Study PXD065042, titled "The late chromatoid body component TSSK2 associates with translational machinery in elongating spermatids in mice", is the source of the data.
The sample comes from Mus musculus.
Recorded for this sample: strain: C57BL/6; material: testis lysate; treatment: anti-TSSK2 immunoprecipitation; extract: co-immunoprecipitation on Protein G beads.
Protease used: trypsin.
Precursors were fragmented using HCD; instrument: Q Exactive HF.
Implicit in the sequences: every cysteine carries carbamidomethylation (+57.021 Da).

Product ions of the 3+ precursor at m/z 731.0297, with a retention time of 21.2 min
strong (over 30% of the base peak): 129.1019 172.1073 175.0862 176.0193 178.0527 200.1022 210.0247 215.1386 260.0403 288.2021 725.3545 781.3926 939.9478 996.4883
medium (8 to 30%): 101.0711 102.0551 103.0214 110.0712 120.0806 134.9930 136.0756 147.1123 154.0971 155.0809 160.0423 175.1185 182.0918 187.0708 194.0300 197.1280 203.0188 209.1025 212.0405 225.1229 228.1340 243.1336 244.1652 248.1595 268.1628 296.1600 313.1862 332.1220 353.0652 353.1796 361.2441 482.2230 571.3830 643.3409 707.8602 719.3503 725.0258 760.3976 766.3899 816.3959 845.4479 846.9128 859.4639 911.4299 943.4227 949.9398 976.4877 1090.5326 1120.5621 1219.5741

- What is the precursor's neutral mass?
  2190.067 Da [(m/z − 1.00728) × 3].

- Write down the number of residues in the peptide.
  Residue count: 19.

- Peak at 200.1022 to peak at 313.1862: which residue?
  For a gap of 113.0840, the match is leucine or isoleucine (L/I), with residue mass 113.0841.

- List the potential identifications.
  QAIGEMFEGQKRPSSWPSR [secure, 99%]

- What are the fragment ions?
  - a1, 101.07
- imm. E, 102.06
- imm. F, 120.08
- a2, 172.11
- y1, 175.12
- b2-H2O, 182.09
- b2, 200.10
- b3-NH3, 296.16
- b3, 313.19
- b4-NH3, 353.18
- b5-NH3, 482.22
- y11^2, 643.34
- y12^2, 707.86
- y6, 719.35
- precursor-H2O^3, 725.03
- precursor-NH3^3, 725.35
- y13^2, 781.39
- y7, 816.40
- y14^2, 846.91
- y15^2, 911.43
- y16^2, 939.95
- y17^2, 996.49
- b11, 1219.57